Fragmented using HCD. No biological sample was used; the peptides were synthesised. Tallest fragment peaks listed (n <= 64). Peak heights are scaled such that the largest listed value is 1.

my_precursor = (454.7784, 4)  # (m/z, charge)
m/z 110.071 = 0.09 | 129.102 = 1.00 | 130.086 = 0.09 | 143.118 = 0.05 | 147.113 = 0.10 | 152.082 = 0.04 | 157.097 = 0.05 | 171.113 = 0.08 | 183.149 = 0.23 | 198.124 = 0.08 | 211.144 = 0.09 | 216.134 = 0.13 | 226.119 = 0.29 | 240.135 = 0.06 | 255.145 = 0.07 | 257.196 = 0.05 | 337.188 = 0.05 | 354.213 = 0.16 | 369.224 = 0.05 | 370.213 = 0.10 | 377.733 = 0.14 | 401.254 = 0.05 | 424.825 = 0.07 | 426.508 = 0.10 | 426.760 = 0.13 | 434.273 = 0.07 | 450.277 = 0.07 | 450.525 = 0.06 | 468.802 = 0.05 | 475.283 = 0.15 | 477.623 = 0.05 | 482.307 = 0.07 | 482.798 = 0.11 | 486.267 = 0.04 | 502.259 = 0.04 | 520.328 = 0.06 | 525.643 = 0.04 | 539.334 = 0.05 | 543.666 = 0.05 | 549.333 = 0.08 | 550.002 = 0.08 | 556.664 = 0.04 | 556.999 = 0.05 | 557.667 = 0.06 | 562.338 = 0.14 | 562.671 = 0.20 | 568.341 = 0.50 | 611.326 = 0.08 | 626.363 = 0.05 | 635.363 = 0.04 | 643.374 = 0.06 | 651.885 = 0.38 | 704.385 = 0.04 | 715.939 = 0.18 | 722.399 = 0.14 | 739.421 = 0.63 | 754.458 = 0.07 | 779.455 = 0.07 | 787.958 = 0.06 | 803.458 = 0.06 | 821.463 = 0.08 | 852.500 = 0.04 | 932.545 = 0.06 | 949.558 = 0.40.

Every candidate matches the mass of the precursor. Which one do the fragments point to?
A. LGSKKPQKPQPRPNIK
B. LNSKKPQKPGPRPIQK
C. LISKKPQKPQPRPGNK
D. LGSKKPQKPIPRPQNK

(D)

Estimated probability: 0.99
Peak labels: y1 at 147.113 | y4 at 486.267 | y6 at 739.421 | y6^2 at 370.213 | y7 at 852.500 | y7^2 at 426.760 | y8 at 949.558 | y8^2 at 475.283 | y11^2 at 651.885 | y12^2 at 715.939 | y12^3 at 477.623 | y13^3 at 520.328 | y14^3 at 549.333 | y15^3 at 568.341 | y15^4 at 426.508 | b2 at 171.113 | b8^2 at 434.273 | b9^2 at 482.798 | y1-H2O at 129.102 | y1-NH3 at 130.086 | y6-NH3 at 722.399 | y11-NH3^2 at 643.374 | b3-H2O at 240.135 | a2 at 143.118 | precursor-H2O^4 at 450.277 | precursor-NH3^4 at 450.525 | int. PI-CO at 183.149 | int. PQ-CO at 198.124 | int. PI at 211.144 | int. SK at 216.134 | int. PQ at 226.119 | int. KK at 257.196 | int. KPQ at 354.213 | int. KKPQ at 482.307